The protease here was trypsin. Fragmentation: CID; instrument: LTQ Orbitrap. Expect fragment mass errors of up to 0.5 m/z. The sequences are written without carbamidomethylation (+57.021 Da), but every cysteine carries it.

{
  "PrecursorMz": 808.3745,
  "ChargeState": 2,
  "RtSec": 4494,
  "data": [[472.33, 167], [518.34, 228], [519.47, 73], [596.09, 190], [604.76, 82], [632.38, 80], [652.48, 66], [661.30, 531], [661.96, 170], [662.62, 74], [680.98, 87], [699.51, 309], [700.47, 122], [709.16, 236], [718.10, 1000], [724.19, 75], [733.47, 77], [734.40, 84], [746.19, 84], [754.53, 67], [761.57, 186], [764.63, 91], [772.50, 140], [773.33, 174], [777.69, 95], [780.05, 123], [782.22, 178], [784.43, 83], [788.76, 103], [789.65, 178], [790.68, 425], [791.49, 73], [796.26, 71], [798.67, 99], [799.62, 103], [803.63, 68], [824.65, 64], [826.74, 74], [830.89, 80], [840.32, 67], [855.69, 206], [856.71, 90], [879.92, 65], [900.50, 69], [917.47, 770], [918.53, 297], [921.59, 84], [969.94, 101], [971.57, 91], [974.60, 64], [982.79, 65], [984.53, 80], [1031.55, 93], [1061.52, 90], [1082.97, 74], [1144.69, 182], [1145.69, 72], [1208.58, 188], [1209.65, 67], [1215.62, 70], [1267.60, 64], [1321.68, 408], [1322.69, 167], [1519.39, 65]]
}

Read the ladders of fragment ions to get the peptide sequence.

The precursor appears at m/z 808.3745 with charge 2+; its neutral mass is 1614.734 Da.

y ions: C-terminus first, starting mass water plus a proton (19.018):
y? 699.51: +680.49 = a gap, left open
y? 798.67: +99.16 = V
y? 855.69: +57.02 = G
y? 984.53: +128.84 = E
y? 1144.69: +160.16 = C(+57.02)
y? 1215.62: +70.93 = A
From the last y ion to the whole peptide (MH+): 400.12 = a gap, left open

b ladder as read from the N-terminus, with a proton (1.007) as the base:
b? 472.33: +471.32 = a gap, left open
b? 632.38: +160.05 = C(+57.02)
b? 917.47: +285.09 = a gap consistent with E + R, or V + W
b? 974.60: +57.13 = G
b? 1061.52: +86.92 = S
b? 1208.58: +147.06 = F
b? 1321.68: +113.10 = L/I
The whole peptide (MH+ - H2O) lies 276.05 above the last b ion, matching a gap consistent with E + F, or E + M(+15.99), or L/I + Y

Sequence with mass gaps: [400.12 Da]ACEGVGSFL[276.05 Da]. L = Leu or Ile.

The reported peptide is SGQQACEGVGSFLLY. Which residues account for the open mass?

Gap 400.12 -> SGQQ (400.171)
Gap 276.05 -> LY (276.147)
Peptide mass: 1614.735 Da (calculated).

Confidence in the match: 99%
Ions assigned: b9 917.47, b13 1321.68, y6 699.51, b9+i 918.53, y8 855.69, b12 1208.58, y10 1144.69, b13+i 1322.69, b5 472.33, y6+i 700.47, parent-H2O^2 799.62, y7 798.67, b11 1061.52, y8+i 856.71, y9 984.53, b6 632.38, a7 733.47, y10+i 1145.69, y11 1215.62, b9-NH3 900.50, b12+i 1209.65, b10 974.60